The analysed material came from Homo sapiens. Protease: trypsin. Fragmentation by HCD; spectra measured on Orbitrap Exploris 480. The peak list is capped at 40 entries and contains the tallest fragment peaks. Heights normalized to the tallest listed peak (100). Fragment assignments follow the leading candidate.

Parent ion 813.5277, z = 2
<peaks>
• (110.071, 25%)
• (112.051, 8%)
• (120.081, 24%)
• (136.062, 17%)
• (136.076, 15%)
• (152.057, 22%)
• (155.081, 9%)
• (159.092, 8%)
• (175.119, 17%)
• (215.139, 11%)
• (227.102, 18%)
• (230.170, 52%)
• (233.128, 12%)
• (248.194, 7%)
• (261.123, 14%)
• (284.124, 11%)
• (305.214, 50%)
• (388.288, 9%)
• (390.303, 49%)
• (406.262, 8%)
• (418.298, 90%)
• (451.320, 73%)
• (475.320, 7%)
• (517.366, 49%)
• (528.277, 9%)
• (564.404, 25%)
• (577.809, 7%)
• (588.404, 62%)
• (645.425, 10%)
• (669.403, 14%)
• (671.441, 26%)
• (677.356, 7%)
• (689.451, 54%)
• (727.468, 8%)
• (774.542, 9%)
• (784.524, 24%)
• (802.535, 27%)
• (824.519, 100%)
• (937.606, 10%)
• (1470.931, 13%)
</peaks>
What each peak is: 136.076 (imm. Y), 215.139 (TL internal), 233.128 (PY-CO internal), 261.123 (PY internal), 305.214 (whole tag), 390.303 (a1), 418.298 (b1), 451.320 (y1), 517.366 (b2), 564.404 (y2), 588.404 (b3), 671.441 (b4-H2O), 689.451 (b4), 727.468 (y3), 774.542 (a5), 784.524 (b5-H2O), 802.535 (b5), 824.519 (y4), 937.606 (y5)
Putative IDs: {"[TMTpro]-IVATLPYIK[TMTpro]": 0.99}
Molecular formula: C66[13C]14H134N12[15N]4O18
Precursor error: -0.3 ppm
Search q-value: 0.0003
Source protein: DNA-directed RNA polymerase II subunit RPB2 (POLR2B, P30876)
Protein positions: 256-264
Species: Homo sapiens